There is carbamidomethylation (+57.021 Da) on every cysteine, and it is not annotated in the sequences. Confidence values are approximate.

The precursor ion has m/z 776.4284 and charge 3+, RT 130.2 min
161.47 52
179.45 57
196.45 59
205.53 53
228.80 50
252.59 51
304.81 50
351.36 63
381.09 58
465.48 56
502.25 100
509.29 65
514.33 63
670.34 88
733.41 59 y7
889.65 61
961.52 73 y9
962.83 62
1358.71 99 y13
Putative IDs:
- QETISLVVVPSNVDIATTEALK (prob. 60%)
- another sequence or form (prob. 40%)

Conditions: Sample: Sparus aurata. The sample: material: skin mucus; treatment: hypoxia. Proteins were subjected to digestion with trypsin. Instrument of acquisition: Q Exactive.